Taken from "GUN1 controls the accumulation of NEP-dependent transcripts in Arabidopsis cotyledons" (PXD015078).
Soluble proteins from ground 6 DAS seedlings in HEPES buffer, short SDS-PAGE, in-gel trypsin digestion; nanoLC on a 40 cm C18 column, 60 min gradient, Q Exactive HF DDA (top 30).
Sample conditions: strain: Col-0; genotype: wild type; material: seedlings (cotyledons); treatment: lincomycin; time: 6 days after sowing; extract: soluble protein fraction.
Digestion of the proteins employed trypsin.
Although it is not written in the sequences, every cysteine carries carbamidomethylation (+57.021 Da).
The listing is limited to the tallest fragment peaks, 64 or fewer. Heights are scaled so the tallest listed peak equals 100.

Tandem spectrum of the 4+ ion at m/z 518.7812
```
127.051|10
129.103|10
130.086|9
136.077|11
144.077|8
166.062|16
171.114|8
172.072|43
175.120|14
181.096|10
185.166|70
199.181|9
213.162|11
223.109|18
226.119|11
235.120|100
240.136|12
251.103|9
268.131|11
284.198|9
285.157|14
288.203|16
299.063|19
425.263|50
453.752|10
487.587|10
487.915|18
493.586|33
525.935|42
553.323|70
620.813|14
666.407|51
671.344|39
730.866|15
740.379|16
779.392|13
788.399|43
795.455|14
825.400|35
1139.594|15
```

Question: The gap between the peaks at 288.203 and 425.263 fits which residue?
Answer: The gap equals 137.060 and corresponds to histidine (H), which has a residue mass of 137.059.

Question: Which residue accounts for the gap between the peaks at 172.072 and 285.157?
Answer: That is a gap of 113.085, so it matches leucine or isoleucine (L/I) (residue mass 113.084).

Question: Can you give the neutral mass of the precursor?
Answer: By the relation M = (m/z − 1.00728) × 4, M is 2071.096 Da.

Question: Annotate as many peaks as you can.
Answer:
175.120  y1 +R
288.203  y2 +L
425.263  y3 +H
553.323  y4 +Q
666.407  y5 +L
795.455  y6 +E
1139.594  y9 +TDQ
620.813  y10^2+ +T
671.344  y11^2+ +T
493.586  y12^3+ +H
788.399  y13^2+ +P
525.935  y13^3+
172.072  b2 +NG
285.157  b3 +L
730.866  y12-H2O^2+
779.392  y13-H2O^2+
268.131  b3-NH3
144.077  a2
171.114  internal GL
185.166  internal LV-CO
213.162  internal LV
235.120  internal PH
284.198  internal GLL

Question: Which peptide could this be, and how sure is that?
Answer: {"NGLLVPHTTTDQELQHLR": "99%"}

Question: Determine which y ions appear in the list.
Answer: y1, y2, y3, y4, y5, y6, y9, y10, y11, y12 and y13.

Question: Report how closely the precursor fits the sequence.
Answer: Calculation gives m/z 518.7775, hence an error of +7.1 ppm.

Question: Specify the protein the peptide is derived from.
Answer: Eukaryotic translation initiation factor 6-2 (EIF6-2, Q9M060), residues 68 to 85.